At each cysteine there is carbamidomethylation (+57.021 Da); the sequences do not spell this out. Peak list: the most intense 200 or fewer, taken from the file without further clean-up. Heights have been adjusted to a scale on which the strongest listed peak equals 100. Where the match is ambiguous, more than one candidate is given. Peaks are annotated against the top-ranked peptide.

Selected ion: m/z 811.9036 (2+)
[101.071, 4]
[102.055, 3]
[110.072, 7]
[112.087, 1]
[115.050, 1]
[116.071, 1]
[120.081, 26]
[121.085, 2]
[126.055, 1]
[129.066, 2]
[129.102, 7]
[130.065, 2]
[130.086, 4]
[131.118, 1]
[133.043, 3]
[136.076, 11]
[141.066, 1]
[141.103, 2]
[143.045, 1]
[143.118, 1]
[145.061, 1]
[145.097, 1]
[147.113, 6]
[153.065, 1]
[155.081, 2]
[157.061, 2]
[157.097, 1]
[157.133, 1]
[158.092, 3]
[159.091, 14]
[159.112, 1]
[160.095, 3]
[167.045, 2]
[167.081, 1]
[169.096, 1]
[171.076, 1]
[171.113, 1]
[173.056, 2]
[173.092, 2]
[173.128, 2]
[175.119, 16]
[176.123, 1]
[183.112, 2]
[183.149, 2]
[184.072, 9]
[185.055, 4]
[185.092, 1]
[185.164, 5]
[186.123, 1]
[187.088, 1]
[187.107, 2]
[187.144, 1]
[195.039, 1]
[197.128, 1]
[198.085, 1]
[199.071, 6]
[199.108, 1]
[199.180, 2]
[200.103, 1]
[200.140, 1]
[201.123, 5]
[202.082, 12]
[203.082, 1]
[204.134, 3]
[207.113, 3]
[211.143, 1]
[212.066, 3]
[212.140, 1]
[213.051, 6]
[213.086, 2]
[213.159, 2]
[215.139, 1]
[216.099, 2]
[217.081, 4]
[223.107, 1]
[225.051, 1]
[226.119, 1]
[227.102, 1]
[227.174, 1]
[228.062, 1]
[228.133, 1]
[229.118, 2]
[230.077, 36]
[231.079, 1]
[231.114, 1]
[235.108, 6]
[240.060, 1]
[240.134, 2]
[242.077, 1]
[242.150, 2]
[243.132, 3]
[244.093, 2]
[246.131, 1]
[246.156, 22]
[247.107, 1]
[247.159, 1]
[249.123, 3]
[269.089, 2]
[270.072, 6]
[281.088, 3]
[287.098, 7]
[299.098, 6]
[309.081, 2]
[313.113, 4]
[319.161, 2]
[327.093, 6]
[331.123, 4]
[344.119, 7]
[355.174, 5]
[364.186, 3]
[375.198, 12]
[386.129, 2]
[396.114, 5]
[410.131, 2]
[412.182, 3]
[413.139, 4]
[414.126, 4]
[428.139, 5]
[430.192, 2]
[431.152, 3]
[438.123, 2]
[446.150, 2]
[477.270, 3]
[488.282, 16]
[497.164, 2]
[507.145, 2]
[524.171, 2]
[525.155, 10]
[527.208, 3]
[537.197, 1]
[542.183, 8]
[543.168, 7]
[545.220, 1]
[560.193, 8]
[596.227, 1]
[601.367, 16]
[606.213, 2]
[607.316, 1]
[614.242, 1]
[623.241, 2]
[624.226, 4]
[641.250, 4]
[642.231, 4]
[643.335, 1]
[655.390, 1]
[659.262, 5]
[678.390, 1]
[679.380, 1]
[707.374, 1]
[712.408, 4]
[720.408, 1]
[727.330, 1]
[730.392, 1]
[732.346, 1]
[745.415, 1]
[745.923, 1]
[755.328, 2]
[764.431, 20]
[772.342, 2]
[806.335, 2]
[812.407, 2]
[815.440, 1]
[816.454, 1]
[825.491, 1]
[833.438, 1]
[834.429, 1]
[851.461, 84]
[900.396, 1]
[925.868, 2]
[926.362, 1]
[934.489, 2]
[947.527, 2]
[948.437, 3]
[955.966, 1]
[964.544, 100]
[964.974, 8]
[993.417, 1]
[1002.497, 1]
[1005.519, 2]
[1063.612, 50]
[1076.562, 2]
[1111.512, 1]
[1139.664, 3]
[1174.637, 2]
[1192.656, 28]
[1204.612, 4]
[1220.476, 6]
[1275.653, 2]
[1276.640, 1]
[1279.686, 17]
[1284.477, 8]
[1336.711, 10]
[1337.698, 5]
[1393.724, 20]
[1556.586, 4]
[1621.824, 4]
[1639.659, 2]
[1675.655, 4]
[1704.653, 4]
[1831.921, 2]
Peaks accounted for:
175.12,y1
246.16,y2
375.20,y3
488.28,y4
601.37,y5
764.43,y6
851.46,y7
964.54,y8
1063.61,y9
1192.66,y10
1279.69,y11
1336.71,y12
1393.72,y13
230.08,b2
287.10,b3
344.12,b4
431.15,b5
560.19,b6
659.26,b7
772.34,b8
158.09,y1-NH3
834.43,y7-NH3
947.53,y8-NH3
1174.64,y10-H2O
212.07,b2-H2O
213.05,b2-NH3
269.09,b3-H2O
270.07,b3-NH3
327.09,b4-NH3
413.14,b5-H2O
414.13,b5-NH3
542.18,b6-H2O
543.17,b6-NH3
641.25,b7-H2O
642.23,b7-NH3
202.08,a2
115.05,internal-GG
145.06,internal-GS
173.06,internal-DG
173.13,internal-IS-CO
183.11,internal-IS-H2O
185.16,internal-VI-CO
199.07,internal-SE-H2O
199.18,internal-IL-CO
201.12,internal-IS
213.16,internal-VI
215.14,internal-LE-CO
217.08,internal-SE
227.17,internal-IL
229.12,internal-EV
243.13,internal-LE
331.12,internal-GGSE
364.19,internal-ISY
477.27,internal-ISYI
102.06,immonium E
112.09,immonium R-NH3
136.08,immonium Y
176.12,y1 isotope
231.08,b2 isotope
247.16,y2 isotope
Possible peptides: {"NDGGSEVISYILEAR": "99%"}
Modifications: none
Molecular formula: C69H111N19O26
Theoretical neutral mass: 1621.7948 Da
Precursor error: -1.3 ppm
Intensity explained: 64%
Backbone bonds with an ion: 13 of 14

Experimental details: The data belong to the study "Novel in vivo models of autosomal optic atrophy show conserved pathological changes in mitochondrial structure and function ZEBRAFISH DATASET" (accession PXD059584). In terms of species, the sample is from Danio rerio. The sample: material: larval heads. Digest: trypsin. Analysis was carried out on Q Exactive. Peaks come from MaxQuant's processed lists, in which most multiply charged fragments are given as 1+.